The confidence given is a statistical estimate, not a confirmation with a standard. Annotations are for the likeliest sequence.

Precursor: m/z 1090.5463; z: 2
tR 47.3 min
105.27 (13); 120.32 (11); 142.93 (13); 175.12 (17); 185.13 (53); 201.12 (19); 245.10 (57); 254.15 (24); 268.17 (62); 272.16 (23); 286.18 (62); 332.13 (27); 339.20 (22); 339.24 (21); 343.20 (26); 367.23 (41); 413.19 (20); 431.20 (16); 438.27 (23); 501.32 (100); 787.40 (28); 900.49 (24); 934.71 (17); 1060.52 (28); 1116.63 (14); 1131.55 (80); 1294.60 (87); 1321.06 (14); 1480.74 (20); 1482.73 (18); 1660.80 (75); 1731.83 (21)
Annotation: 175.12 y1; 185.13 b2; 201.12 internal TV; 245.10 internal PM[Oxidation]; 254.15 internal ATV-H2O; 268.17 b3-H2O; 272.16 internal ATV; 286.18 b3; 332.13 internal PM[Oxidation]S; 343.20 internal ATVA; 367.23 b4-H2O; 431.20 internal PM[Oxidation]SV; 438.27 b5-H2O; 501.32 y5; 787.40 b8; 900.49 y9; 1060.52 y10; 1131.55 y11; 1294.60 y12; 1480.74 y14; 1660.80 y16-CH4SO
Leading candidate: LATVAPM[Oxidation]SVYAC[Carbamidomethyl]LGNDAAAIR
Est. probability: 99%
Elemental formula: C93H154N26O30S2
Calculated mass: 2179.0766 Da
Share of listed intensity explained: 83%
Bonds covered: 10 of 20
Protein match: Nucleoporin NUP188 (NUP188, Q5SRE5)
Location: 878-898
Protein's organism: Homo sapiens
Observed mass: 2179.078 Da

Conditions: The sample was obtained from Homo sapiens. Recorded for this sample: material: ejaculated spermatozoa. The proteins underwent trypsin digestion. The method of fragmentation was HCD.